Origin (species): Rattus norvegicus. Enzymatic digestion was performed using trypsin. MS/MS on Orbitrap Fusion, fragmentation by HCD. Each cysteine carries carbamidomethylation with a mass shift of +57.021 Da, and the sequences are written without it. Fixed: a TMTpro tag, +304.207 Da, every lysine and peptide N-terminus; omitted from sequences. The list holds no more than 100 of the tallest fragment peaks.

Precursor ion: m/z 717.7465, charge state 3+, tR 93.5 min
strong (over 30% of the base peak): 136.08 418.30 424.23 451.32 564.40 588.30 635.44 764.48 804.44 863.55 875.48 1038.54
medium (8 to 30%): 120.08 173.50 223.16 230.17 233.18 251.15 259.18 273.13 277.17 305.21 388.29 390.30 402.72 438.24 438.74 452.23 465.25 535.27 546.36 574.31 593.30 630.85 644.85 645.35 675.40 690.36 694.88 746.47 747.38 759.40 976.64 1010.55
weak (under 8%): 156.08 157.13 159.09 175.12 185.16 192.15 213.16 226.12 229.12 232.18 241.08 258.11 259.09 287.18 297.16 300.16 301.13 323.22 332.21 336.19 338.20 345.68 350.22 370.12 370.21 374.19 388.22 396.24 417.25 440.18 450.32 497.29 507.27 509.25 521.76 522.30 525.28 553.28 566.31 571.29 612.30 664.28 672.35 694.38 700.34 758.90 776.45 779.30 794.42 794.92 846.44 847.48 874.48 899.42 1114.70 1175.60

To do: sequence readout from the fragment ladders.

The precursor at m/z 717.7465 with charge 3+ has a neutral mass of 2150.218 Da.

y series, C-terminal residue first, counted from water plus a proton (19.018):
y1 451.32: +432.30 = K(+304.21)
y2 564.40: +113.08 = L/I
y3 635.44: +71.04 = A
y4 764.48: +129.04 = E
y5 863.55: +99.07 = V
y6 976.64: +113.09 = L/I
What is left from the last y ion to MH+: 1174.58 = a stretch of undetermined residues

b series read N-terminus first; origin at a proton (1.007):
b1 418.30: +417.29 = L/I with the terminal +304.21
b2 546.36: +128.06 = Q
b3 675.40: +129.04 = E
b4 804.44: +129.04 = E
b5 875.48: +71.04 = A
b6 1038.54: +163.06 = Y
b7 1175.60: +137.06 = H

Match = IQEEAYHLVEAIK, mass (calc.) = 2150.223 Da. Telling L from I takes more than these masses.

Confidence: firm
Peaks accounted for: 451.32 y1, 564.40 y2, 635.44 y3, 764.48 y4, 863.55 y5, 976.64 y6, 418.30 b1, 546.36 b2, 675.40 b3, 804.44 b4, 875.48 b5, 1038.54 b6, 1175.60 b7, 588.30 b7++, 644.85 b8++, 694.38 b9++, 758.90 b10++, 794.42 b11++, 746.47 y4-H2O, 390.30 a1, 776.45 a4, 847.48 a5, 1010.55 a6, 185.16 internal-LV-CO, 213.16 internal-LV, 223.16 internal-HL-CO, 229.12 internal-VE, 241.08 internal-EE-H2O, 251.15 internal-HL, 258.11 internal-QE, 259.09 internal-EE, 273.13 internal-YH-CO, 300.16 internal-VEA, 301.13 internal-YH, 350.22 internal-HLV, 136.08 immonium Y, 305.21 tag ion, 645.35 b8++ iso1, 794.92 b11++ iso1